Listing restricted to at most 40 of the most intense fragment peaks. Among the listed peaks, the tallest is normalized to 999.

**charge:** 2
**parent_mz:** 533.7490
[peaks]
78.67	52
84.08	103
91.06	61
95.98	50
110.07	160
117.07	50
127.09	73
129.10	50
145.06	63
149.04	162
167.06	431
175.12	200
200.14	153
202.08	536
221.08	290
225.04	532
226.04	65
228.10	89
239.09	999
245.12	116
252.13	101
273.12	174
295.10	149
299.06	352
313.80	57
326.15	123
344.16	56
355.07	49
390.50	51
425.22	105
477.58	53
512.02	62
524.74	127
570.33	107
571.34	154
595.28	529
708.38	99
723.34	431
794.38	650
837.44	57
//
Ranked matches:
1. SGGAAQGYAER (0.99)
Modified residues: none; Elemental formula: C43H67N15O17; Monoisotopic mass: 1065.4839 Da; Precursor error: -0.5 ppm; Matched intensity: 40%; Backbone bonds with an ion: 6 of 10; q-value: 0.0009; Protein: Lipoamide acyltransferase component of branched-chain alpha-keto acid dehydrogenase complex (bkdB, Q9I1M0); Taxon: Pseudomonas aeruginosa; Precursor neutral mass: 1065.483 Da; Order not fixed by the main ion series: S1-G2, G7-E10
Ions assigned: a2 (117.07); b2 (145.06); y1 (175.12); b3 (202.08); a4 (245.12); b4 (273.12); b5-H2O (326.15); b5 (344.16); precursor-H2O++ (524.74); y5 (595.28); y6 (723.34); y7 (794.38)

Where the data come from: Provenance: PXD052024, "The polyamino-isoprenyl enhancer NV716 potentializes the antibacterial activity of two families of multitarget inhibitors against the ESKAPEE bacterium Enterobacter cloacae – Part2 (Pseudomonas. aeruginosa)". The sample comes from Pseudomonas aeruginosa BWHPSA046. Sample conditions: strain: PAO1; material: total cell lysate; extract: streptavidin enrichment of desthiobiotin-clicked proteins. enzyme=trypsin. Run on Q Exactive Plus. The peak lists were processed by MaxQuant, which moves fragments of known charge to their 1+ m/z.